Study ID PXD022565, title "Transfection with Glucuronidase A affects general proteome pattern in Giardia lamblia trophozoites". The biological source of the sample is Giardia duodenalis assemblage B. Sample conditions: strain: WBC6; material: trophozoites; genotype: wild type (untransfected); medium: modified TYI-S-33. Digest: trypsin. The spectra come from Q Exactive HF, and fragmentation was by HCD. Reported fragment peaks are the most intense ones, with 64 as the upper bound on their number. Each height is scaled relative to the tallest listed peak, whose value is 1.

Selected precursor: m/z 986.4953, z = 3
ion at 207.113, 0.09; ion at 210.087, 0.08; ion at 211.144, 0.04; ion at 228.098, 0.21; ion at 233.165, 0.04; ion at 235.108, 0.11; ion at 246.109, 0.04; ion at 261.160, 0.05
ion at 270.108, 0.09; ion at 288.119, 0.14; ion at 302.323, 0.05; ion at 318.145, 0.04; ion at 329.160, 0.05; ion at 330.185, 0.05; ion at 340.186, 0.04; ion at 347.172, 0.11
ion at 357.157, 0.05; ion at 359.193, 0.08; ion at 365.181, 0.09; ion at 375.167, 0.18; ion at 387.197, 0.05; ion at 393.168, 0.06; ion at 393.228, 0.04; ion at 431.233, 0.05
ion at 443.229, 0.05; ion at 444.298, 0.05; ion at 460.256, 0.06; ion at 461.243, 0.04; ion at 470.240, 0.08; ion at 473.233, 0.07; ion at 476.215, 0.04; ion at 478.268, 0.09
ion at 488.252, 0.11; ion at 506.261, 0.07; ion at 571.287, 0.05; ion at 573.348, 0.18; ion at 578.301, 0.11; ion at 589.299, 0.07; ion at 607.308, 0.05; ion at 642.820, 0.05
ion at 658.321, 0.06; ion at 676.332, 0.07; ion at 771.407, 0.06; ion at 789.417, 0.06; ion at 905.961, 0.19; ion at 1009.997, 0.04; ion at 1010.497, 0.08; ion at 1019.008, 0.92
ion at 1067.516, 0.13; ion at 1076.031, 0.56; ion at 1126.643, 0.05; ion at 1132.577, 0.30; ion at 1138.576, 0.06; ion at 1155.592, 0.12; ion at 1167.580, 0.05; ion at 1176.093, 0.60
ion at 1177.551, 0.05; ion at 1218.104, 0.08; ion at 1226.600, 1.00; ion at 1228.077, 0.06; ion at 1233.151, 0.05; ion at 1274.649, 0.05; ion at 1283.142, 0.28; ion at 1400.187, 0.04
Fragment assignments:
mz,ion
207.11,internal-SF-CO
211.14,internal-PI
228.10,b3-H2O+
233.17,internal-FL-CO
235.11,internal-SF
246.11,b3+
261.16,internal-FL
340.19,internal-EPI
375.17,b4-H2O+
444.30,y3+
473.23,y7++
478.27,a5+
488.25,b5-H2O+
506.26,b5+
573.35,y4+
578.30,y9++
589.30,b6-H2O+
607.31,b6+
642.82,y10++
676.33,b7-H2O+
789.42,b8-H2O+
905.96,y15++
1010.00,y17-H2O++
1010.50,y17-NH3++
1019.01,y17++
1067.52,y18-NH3++
1076.03,y18++
1132.58,y19++
1138.58,y9-NH3+
1155.59,y9+
1167.58,y20-NH3++
1176.09,y20++
1218.10,y21-NH3++
1226.60,y21++
1274.65,y22-NH3++
1283.14,y22++
1400.19,y24++
Shortlist:
1) GTSFLTSLNPEGNLLEEPIC(+57.02)PDELRR	near certain
Modifications: carbamidomethylation on C20; Molecular formula: C127H205N35O44S; Theoretical neutral mass: 2956.4600 Da; Bonds covered: 14 of 25; Neutral mass: 2956.464 Da; Termini: one end was not made by the enzyme; Stretches of unproven order: G1-T2, P10-E11, G12-E16, P18-I19, C20-D22, L24-R26